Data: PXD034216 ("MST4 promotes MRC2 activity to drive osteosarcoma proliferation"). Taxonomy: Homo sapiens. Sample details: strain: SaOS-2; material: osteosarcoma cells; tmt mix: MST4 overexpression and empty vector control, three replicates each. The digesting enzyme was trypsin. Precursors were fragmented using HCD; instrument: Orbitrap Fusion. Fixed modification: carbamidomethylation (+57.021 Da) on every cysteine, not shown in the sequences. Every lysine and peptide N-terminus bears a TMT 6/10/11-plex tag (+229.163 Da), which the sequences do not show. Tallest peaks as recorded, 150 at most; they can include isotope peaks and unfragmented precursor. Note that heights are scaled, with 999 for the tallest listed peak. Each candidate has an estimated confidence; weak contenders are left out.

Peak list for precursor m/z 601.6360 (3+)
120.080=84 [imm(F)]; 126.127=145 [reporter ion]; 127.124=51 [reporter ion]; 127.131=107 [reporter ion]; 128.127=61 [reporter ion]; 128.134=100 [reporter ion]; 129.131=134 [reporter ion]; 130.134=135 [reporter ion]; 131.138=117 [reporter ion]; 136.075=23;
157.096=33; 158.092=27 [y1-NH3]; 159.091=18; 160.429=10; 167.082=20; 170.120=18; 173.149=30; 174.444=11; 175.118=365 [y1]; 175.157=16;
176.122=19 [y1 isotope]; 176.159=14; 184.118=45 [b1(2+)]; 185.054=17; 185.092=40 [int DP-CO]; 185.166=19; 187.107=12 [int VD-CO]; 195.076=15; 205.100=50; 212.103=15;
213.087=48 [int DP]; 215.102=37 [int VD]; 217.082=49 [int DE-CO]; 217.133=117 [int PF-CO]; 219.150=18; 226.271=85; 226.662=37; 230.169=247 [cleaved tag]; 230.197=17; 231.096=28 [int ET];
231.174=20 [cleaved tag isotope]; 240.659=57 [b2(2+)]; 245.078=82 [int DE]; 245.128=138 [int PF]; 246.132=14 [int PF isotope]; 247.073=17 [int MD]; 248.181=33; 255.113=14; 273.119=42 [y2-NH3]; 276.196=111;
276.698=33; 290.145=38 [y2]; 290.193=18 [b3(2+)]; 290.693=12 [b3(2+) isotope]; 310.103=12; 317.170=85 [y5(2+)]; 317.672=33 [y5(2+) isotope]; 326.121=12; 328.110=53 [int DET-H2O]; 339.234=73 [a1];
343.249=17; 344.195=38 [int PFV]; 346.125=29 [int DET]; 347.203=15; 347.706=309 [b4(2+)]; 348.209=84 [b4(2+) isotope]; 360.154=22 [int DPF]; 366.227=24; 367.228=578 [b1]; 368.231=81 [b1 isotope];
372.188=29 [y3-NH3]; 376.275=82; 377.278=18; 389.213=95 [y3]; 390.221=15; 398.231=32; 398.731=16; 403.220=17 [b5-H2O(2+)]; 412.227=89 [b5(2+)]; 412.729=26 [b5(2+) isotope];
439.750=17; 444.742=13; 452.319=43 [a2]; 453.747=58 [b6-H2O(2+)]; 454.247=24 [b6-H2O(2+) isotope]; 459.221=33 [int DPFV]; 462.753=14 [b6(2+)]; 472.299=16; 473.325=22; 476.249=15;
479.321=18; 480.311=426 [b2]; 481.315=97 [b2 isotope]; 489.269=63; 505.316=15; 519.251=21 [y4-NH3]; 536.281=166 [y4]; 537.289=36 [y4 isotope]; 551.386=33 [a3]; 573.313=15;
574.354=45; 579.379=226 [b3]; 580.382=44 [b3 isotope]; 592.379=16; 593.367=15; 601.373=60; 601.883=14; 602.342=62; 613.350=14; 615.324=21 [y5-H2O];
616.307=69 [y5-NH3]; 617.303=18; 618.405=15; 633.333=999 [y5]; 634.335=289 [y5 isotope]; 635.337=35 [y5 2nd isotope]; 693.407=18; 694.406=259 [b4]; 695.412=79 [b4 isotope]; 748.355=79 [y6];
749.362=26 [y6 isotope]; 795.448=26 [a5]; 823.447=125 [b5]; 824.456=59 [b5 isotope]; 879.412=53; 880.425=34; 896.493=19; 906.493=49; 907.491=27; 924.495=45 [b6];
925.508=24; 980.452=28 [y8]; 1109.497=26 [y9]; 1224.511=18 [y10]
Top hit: HLVDETMDPFVDR
Confidence: almost certain
Close rivals: none found
PTMs: only the fixed ones; Monoisotopic mass: 1801.8872 Da; Cleavages seen: 12 of 12; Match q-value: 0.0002; Protein match: Nucleoporin NUP188 (NUP188, Q5SRE5); Protein's organism: Homo sapiens; Neutral mass: 1801.886 Da